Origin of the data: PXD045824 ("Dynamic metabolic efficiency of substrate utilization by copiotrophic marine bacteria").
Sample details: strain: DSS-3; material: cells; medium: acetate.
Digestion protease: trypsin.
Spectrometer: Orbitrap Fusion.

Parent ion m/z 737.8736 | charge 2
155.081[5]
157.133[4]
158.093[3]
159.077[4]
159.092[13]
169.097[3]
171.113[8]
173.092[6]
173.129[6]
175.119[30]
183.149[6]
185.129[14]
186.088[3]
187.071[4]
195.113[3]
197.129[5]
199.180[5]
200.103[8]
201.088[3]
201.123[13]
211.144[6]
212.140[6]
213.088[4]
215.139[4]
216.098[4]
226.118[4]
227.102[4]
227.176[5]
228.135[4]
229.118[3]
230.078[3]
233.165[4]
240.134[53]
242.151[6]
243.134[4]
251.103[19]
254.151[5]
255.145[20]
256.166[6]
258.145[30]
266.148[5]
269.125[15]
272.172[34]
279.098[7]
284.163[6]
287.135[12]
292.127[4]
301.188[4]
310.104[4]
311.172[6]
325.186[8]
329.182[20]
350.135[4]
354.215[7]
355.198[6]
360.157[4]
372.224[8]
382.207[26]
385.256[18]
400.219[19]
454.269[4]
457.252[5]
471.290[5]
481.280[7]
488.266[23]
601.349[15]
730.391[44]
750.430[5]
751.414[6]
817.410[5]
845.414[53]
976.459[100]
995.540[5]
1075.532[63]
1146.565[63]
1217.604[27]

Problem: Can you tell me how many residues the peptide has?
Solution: Residue count: 14.

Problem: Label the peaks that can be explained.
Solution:
ion	m/z
y8	976.459
y9	1075.532
y10	1146.565
b3-H2O	240.134
y7	845.414
y6	730.391
y2	272.172
y1	175.119
b3	258.145
y11	1217.604
b5-H2O	382.207
y4	488.266
y2-NH3	255.145
b4	329.182
b5	400.219
y3	385.256
y5	601.349
internal IA	185.129
internal SI	201.123
internal AV	171.113
a5	372.224
b6-H2O	481.280
internal AAV	242.151
internal LP	211.144
b4-H2O	311.172
internal SI-CO	173.129
internal LP-CO	183.149
internal IAA	256.166
internal EL-CO	215.139
a4	301.188
internal IA-CO	157.133
internal EL	243.134
y1-NH3	158.093

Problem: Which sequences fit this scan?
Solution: GSIAAVMDELCLPR (prob. 99%)

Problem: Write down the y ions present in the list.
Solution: y1, y2, y3, y4, y5, y6, y7, y8, y9, y10 and y11.

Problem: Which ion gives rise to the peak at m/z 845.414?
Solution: m/z 845.414 is identified as y7, representing the last 7 residues (DELCLPR), charge 1+.

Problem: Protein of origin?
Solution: C4-dicarboxylate transport transcriptional regulatory protein DctD (dctD-1, Q5LS76, Ruegeria pomeroyi), residues 413 to 426.